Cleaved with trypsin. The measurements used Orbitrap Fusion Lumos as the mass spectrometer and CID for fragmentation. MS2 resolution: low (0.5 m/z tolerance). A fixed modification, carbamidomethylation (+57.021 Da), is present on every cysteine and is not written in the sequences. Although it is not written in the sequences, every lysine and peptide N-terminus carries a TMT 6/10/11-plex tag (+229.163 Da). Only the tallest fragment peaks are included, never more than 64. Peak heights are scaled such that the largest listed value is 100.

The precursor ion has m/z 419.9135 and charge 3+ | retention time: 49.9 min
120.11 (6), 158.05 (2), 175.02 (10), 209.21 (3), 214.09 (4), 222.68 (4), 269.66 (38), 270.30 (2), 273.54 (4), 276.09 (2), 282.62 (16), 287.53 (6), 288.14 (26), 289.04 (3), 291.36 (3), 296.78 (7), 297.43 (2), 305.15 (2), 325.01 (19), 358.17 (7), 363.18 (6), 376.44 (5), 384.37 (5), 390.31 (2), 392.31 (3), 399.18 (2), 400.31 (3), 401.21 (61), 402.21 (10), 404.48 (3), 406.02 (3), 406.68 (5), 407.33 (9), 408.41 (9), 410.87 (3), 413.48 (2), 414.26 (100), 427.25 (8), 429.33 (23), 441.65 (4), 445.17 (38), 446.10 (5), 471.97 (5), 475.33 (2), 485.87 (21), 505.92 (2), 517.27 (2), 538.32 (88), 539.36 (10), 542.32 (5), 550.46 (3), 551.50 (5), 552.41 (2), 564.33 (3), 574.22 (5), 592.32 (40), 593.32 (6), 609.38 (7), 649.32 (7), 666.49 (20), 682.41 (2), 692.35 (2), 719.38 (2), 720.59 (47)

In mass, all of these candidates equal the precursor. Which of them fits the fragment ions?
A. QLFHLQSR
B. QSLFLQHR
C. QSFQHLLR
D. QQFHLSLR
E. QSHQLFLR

C, QSFQHLLR.

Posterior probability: 0.99
Fragment ions: 120.11 [imm(F)], 175.02 [y1], 269.66 [y4(2+)], 288.14 [y2], 358.17 [b1], 401.21 [y3], 402.21 [y3 M+1], 407.33 [y6(2+)], 414.26 [precursor-H2O(3+)], 427.25 [b2-H2O], 429.33 [b5(2+)], 445.17 [b2], 446.10 [b2 M+1], 485.87 [b6(2+)], 538.32 [y4], 539.36 [y4 M+1], 542.32 [b7(2+)], 564.33 [a3], 574.22 [b3-H2O], 592.32 [b3], 593.32 [b3 M+1], 666.49 [y5]